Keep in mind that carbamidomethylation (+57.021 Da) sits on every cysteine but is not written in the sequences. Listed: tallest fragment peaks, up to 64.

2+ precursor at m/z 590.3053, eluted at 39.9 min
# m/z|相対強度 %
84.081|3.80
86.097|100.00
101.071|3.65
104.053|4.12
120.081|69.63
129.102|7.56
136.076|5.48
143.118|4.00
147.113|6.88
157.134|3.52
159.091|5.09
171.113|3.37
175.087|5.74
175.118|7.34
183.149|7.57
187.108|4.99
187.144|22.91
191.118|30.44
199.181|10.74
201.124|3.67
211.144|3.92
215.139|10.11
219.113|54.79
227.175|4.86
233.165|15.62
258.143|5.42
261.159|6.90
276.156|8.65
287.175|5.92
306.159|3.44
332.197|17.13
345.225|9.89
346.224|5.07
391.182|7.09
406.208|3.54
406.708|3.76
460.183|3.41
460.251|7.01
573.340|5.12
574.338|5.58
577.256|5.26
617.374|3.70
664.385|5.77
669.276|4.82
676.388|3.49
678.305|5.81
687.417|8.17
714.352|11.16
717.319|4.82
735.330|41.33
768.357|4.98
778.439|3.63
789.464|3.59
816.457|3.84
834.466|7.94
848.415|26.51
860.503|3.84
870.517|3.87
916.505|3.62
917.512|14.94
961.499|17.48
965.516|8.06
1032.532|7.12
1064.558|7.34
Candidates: {"FALLGTWDEK": "99%"}
Formula: C56H82N12O16
Calculated monoisotopic mass: 1178.5972 Da
Ions assigned: 84.081 [K-17 immonium] | 86.097 [L/I immonium] | 120.081 [F immonium] | 129.102 [y1-18] | 143.118 [int(LG-28)] | 147.113 [y1] | 159.091 [W immonium] | 171.113 [int(LG)] | 191.118 [a2] | 199.181 [int(LL-28)] | 219.113 [b2] | 227.175 [int(LL)] | 258.143 [y2-18] | 276.156 [y2] | 332.197 [b3] | 391.182 [y3] | 460.183 [int(GTWD)] | 577.256 [y4] | 678.305 [y5] | 717.319 [y6-18] | 735.330 [y6] | 848.415 [y7] | 961.499 [y8] | 1032.532 [y9]

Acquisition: Organism of origin: Homo sapiens. Sample details: run type: fraction series; strain: Hep3B; material: cells; health: hepatocellular carcinoma; method: Q Exactive, data-dependent LC-MS/MS; fraction: fraction 13. These are HCD spectra.